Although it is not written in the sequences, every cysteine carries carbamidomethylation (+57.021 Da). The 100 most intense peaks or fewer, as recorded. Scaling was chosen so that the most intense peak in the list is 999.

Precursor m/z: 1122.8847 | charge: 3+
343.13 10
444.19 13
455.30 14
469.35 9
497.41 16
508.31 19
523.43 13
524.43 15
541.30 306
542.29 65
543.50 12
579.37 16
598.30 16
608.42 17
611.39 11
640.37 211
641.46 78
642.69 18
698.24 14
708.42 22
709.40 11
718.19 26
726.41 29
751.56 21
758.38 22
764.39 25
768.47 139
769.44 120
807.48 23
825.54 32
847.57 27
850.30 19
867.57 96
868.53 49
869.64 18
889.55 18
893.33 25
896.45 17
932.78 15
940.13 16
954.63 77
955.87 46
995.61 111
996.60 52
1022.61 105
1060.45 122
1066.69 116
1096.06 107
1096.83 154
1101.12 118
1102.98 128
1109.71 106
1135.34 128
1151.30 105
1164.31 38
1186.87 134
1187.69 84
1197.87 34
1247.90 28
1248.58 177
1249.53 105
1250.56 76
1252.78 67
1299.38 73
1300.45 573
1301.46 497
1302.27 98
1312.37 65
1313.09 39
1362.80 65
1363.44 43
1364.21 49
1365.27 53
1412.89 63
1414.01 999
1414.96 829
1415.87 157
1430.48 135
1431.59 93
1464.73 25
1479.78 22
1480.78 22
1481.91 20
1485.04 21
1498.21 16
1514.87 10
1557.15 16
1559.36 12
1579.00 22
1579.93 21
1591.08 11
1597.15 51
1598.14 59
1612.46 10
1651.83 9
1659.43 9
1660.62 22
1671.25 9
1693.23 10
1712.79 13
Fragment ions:
- 541.30: y(5)
- 640.37: y(6) +V
- 768.47: y(7) +Q
- 867.57: y(8) +V
- 995.61: y(9) +Q
- 1066.69: y(10) +A
- 1060.45: y(19) 2+
- 1022.61: y(27) 3+
- 764.39: b(6)
- 893.33: b(7) +E
- 1135.34: b(9) +EL
- 1248.58: b(10) +L
- 1151.30: b(19) 2+
- 1186.87: b(20) 2+ +A
- 1300.45: b(22) 2+ +QV
- 1364.21: b(23) 2+ +Q
- 1414.01: b(24) 2+ +V
- 1164.31: y(21)-H2O 2+
- 542.29: y(5) M+1
- 641.46: y(6) M+1
- 868.53: y(8) M+1
- 996.60: y(9) M+1
- 1249.53: b(10) M+1
Peptide: (ac)-MENM(ox)AEEELLPLEKEEVEVAQVQVPTPAR
Match probability: 60%
Could also be: (ac)-M(ox)ENMAEEELLPLEKEEVEVAQVQVPTPAR (40%)
The fragments leave the site open.
Source protein: tRNA (guanine(27)-N(2))-dimethyltransferase (TRMT1L, Q7Z2T5)
Location: 1-29

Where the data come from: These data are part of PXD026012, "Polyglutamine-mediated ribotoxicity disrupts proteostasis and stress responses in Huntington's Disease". Species listed for the study: Homo sapiens and Mus musculus. Conditions of this sample: method: CID, ion trap MS/MS peak list (MaxQuant). The digesting enzyme was trypsin. Fragment tolerance: 0.5 m/z.